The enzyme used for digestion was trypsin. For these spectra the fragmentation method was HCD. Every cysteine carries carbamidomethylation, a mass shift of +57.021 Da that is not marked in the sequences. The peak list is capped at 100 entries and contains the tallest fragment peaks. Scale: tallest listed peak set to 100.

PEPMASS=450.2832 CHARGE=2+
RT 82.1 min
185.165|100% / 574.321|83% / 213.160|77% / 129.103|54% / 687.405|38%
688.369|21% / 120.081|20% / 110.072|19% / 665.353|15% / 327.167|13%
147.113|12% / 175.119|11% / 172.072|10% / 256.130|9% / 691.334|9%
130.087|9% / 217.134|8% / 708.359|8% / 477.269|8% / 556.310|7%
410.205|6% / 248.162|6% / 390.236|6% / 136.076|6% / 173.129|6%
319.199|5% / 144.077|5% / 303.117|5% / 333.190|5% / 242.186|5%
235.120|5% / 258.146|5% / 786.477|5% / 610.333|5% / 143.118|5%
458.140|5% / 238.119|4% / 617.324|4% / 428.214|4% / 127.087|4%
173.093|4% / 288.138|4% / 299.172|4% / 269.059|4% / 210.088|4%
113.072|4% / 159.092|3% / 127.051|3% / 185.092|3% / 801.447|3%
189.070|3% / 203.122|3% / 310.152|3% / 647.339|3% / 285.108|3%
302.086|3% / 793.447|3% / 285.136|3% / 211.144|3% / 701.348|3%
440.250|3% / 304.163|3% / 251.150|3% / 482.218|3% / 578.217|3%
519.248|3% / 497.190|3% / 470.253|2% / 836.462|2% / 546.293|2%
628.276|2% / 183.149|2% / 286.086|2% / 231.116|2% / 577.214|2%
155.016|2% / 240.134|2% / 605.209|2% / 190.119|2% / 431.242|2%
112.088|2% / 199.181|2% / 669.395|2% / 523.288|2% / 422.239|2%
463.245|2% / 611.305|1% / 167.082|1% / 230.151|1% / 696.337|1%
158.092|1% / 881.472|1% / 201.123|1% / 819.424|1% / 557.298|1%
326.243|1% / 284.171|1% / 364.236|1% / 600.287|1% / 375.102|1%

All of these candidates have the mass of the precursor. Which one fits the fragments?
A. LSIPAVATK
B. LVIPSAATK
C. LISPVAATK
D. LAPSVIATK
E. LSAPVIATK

B, that is, LVIPSAATK.

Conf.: secure
What each peak is:
129.103 → y1-H2O
130.087 → y1-NH3
147.113 → y1
167.082 → PS-H2O internal
173.093 → AT internal
183.149 → IP-CO internal
185.092 → PS internal
185.165 → a2
211.144 → IP internal
213.160 → b2
230.151 → y2-H2O
238.119 → PSA-H2O internal
248.162 → y2
256.130 → PSA internal
319.199 → y3
326.243 → b3
327.167 → PSAA internal
390.236 → y4
428.214 → PSAAT internal
477.269 → y5
556.310 → y6-H2O
557.298 → y6-NH3
574.321 → y6
669.395 → y7-H2O
687.405 → y7
786.477 → y8